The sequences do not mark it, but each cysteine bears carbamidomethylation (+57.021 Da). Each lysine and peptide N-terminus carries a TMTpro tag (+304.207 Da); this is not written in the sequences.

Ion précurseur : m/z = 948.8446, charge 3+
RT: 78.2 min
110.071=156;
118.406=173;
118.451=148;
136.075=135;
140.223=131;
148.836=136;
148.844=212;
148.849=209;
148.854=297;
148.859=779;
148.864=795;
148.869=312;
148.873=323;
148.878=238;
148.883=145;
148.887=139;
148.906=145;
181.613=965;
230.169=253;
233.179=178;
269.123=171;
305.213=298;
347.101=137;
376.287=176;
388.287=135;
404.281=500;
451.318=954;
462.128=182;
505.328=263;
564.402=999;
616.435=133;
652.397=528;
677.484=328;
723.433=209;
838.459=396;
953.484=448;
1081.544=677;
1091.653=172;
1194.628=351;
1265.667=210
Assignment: VTFADDQIAQSLCGEDLIIK (99%)
PTMs: only the fixed ones
Calculated mass: 2843.5236 Da
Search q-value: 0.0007
Protein match: TAR DNA-binding protein 43 (TARDBP, Q13148)
Protein's organism: Homo sapiens
Fragment matches:
110.071=156 <?>;
118.406=173 <?>;
118.451=148 <?>;
136.075=135 <?>;
140.223=131 <?>;
148.836=136 <?>;
148.844=212 <?>;
148.849=209 <?>;
148.854=297 <?>;
148.859=779 <?>;
148.864=795 <?>;
148.869=312 <?>;
148.873=323 <?>;
148.878=238 <?>;
148.883=145 <?>;
148.887=139 <?>;
148.906=145 <?>;
181.613=965 <?>;
230.169=253 <?>;
233.179=178 <?>;
269.123=171 <?>;
305.213=298 <intact tag>;
347.101=137 <internal CGE>;
376.287=176 <a1>;
388.287=135 <?>;
404.281=500 <b1>;
451.318=954 <y1>;
462.128=182 <internal CGED>;
505.328=263 <b2>;
564.402=999 <y2>;
616.435=133 <?>;
652.397=528 <b3>;
677.484=328 <y3>;
723.433=209 <b4>;
838.459=396 <b5>;
953.484=448 <b6>;
1081.544=677 <b7>;
1091.653=172 <y7>;
1194.628=351 <b8>;
1265.667=210 <b9>

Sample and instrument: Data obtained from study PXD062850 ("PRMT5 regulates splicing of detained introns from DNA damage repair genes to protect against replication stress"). Biological source: Homo sapiens. The sample: material: Merkel cell carcinoma cells. Digestion protease: trypsin. MS/MS on Orbitrap Eclipse, fragmentation by HCD.